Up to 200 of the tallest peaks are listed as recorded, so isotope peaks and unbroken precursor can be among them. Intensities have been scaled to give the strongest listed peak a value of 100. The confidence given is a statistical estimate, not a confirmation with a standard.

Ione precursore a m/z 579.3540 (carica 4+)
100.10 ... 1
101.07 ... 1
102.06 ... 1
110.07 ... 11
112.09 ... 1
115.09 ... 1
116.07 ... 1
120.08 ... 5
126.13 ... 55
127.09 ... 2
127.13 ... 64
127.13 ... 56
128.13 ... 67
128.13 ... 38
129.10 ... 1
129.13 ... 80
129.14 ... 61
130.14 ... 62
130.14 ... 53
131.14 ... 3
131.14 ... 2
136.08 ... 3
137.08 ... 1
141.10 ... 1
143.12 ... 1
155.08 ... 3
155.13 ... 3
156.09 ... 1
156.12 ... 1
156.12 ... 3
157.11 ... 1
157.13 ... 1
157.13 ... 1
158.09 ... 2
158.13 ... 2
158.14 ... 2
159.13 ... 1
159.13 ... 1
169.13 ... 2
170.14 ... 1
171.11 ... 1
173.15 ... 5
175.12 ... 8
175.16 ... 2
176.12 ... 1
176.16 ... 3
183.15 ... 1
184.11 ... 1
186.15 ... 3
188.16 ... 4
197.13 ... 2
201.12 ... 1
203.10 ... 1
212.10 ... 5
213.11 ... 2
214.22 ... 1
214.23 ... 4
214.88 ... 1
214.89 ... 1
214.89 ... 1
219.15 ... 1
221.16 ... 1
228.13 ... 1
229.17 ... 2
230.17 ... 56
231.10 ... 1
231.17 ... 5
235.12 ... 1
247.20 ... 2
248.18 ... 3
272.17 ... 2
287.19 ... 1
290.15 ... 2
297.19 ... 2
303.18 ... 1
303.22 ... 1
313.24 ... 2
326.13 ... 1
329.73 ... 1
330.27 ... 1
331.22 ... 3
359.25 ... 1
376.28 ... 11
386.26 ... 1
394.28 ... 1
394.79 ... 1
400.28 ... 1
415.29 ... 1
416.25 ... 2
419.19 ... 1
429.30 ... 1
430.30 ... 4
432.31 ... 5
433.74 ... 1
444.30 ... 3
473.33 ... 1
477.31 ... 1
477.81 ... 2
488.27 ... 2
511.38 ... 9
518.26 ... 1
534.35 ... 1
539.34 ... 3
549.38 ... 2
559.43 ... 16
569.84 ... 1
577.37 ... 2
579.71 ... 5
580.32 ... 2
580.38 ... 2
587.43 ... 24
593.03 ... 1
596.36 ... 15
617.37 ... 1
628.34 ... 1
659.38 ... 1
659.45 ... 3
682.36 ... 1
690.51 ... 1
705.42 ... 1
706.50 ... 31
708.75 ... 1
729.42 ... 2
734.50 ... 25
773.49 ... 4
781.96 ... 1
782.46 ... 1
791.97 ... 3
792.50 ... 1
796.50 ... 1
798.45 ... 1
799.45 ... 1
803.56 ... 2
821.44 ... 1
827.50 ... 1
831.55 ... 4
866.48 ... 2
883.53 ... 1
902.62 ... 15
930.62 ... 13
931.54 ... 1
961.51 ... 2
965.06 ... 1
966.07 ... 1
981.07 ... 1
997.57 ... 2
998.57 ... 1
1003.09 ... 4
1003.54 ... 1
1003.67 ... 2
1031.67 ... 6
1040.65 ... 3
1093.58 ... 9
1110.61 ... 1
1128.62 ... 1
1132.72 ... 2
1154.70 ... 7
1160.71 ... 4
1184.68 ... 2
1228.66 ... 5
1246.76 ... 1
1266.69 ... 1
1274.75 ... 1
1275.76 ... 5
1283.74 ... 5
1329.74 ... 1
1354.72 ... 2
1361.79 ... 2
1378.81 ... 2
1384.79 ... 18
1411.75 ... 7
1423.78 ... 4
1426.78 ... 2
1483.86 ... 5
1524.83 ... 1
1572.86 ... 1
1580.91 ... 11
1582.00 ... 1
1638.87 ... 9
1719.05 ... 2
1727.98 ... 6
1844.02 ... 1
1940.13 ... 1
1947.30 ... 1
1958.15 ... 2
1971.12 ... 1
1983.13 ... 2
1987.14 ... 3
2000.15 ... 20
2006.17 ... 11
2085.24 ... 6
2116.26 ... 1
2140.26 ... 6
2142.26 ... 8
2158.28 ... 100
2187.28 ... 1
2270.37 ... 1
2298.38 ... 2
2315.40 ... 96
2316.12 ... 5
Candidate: [+229.1629]-K[+229.1629]FPVTENSK[+229.1629]GYK[+229.1629]
Confidence in the match: confident, 99%
Mods: a TMT 6/10/11-plex tag on the N-terminus, a TMT 6/10/11-plex tag on K1, a TMT 6/10/11-plex tag on K9 and a TMT 6/10/11-plex tag on K12; Molecular formula: C96[13C]16H180N20[15N]4O27; Intensity explained: 61%; Bonds covered: 11 of 11; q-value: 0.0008; Source protein: Nicotinamide phosphoribosyltransferase (NAMPT, P43490); Taxon: Homo sapiens; Order not fixed by the main ion series: none
Fragment annotation: 102.06 (E immonium) | 120.08 (F immonium) | 126.13 (reporter ion) | 127.13 (reporter ion) | 127.13 (reporter ion) | 128.13 (reporter ion) | 128.13 (reporter ion) | 129.13 (reporter ion) | 129.14 (reporter ion) | 130.14 (reporter ion) | 130.14 (reporter ion) | 131.14 (reporter ion) | 131.14 (reporter ion) | 136.08 (Y immonium) | 137.08 (Y immonium iso1) | 230.17 (intact tag) | 231.17 (intact tag iso1) | 359.25 (y1-NH3) | 376.28 (y1) | 477.31 (y4²⁺) | 539.34 (y2) | 559.43 (a1) | 587.43 (b1) | 596.36 (y3) | 706.50 (a2) | 734.50 (b2) | 803.56 (a3) | 831.55 (b3) | 902.62 (a4) | 930.62 (b4) | 1003.67 (a5) | 1031.67 (b5) | 1040.65 (y5) | 1132.72 (a6) | 1154.70 (y6) | 1160.71 (b6) | 1246.76 (a7) | 1274.75 (b7) | 1283.74 (y7) | 1361.79 (b8) | 1384.79 (y8) | 1483.86 (y9) | 1580.91 (y10) | 1719.05 (b9) | 1727.98 (y11)

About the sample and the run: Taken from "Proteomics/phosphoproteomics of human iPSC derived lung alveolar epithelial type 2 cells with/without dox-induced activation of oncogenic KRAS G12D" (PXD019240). The sample material stems from Homo sapiens. Recorded for this sample: strain: iPSC line with NKX2-1 GFP and SFTPC tdTomato reporters; material: iPSC-derived alveolar epithelial type 2 cells; genotype: doxycycline-inducible KRAS G12D in AAVS1; extract: whole proteome; tmt mix: doxycycline vs vehicle. The proteins had been digested by trypsin. Mass spectrometer: Q Exactive HF-X. These are deconvoluted peaks, so an ion of higher charge, the precursor included, can appear at its 1+ m/z.